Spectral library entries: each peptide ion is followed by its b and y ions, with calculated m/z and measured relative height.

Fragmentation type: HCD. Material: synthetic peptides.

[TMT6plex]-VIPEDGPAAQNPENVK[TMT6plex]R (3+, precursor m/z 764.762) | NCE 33
175.119/11 y1,329.239/66 b1
373.248/11 y4++,442.323/77 b2
486.295/13 y6++,543.317/6 y7++
607.346/6 y8++,642.865/6 y9++
668.418/6 b4,726.910/11 y11++
745.488/4 y4,755.420/100 y12++
783.445/40 b5,812.934/13 y13++
840.466/21 b6,877.455/2 y14++
925.982/89 y15++,971.584/21 y6
982.524/21 y16++,1008.556/6 b8
1059.583/9 b16++,1079.593/6 b9
1085.626/9 y7,1213.685/9 y8
1284.722/4 y9,1355.759/4 y10

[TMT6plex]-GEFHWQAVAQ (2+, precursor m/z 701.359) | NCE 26
147.076/4 y1,159.095/1 imm. W
218.114/7 y2,317.182/2 y3
388.219/3 y4,416.234/1 b2
443.724/6 b5++,507.753/38 b6++
516.278/3 y5,543.272/100 b7++
563.303/2 b3,592.806/88 b8++
628.325/61 b9++,700.362/12 b4
702.357/3 y6,886.441/5 b5
1014.500/4 b6,1085.537/2 b7
1184.605/2 b8

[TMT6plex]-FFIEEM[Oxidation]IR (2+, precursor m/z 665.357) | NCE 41
175.119/100 y1,288.203/29 y2
377.239/67 b1,435.238/6 y3
524.307/86 b2,564.281/4 y4
637.391/70 b3,693.324/2 y5
766.434/93 b4,806.408/2 y6
895.476/83 b5,953.476/2 y7
1042.512/2 b6

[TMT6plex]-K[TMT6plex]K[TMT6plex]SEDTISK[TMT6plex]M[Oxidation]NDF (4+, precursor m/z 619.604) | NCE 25
166.086/6 y1,281.113/8 y2
387.592/5 b4+++,425.934/86 b5+++
459.617/9 b6+++,493.744/12 y6++
497.311/100 b7+++,526.322/22 b8+++
542.192/11 y4,600.810/3 y8++
645.408/38 b9+++,688.921/8 b6++
694.420/21 b10+++,732.434/22 b11+++
745.463/18 b7++,770.776/16 b12+++
788.979/5 b8++,899.449/5 y5
986.481/22 y6,1200.613/10 y8

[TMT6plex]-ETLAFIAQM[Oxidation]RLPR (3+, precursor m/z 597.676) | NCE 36
175.119/41 y1,271.182/8 y4++
272.172/22 y2,359.213/15 b1
385.256/13 y3,460.260/13 b2
541.357/2 y4,573.345/28 b3
609.842/2 y10++,644.382/94 b4
666.384/2 y11++,703.887/4 b10++
716.908/4 y12++,760.429/3 b11++
791.450/100 b5,808.955/6 b12++
887.488/2 y7,904.534/20 b6
975.571/16 b7,1103.630/4 b8

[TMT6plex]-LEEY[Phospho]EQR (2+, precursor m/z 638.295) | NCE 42
175.119/100 y1,303.178/49 y2
343.254/25 b1,432.220/5 y3
472.297/27 b2,601.339/46 b3
675.250/10 y4,844.369/16 b4
933.335/2 y6,973.412/11 b5

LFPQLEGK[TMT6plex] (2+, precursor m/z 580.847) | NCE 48
261.160/4 b2,376.276/29 y1
433.297/100 y2,450.771/2 y6++
562.340/75 y3,675.424/61 y4
803.482/10 y5,900.535/3 y6

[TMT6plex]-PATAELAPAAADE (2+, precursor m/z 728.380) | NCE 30
148.060/6 y1,263.087/15 y2
334.124/4 y3,398.260/2 b2
405.162/5 y4,499.308/2 b3
570.345/4 b4,573.251/38 y6
644.289/3 y7,699.387/23 b5
812.472/34 b6,883.509/100 b7
1051.599/6 b9,1122.636/5 b10
1193.673/2 b11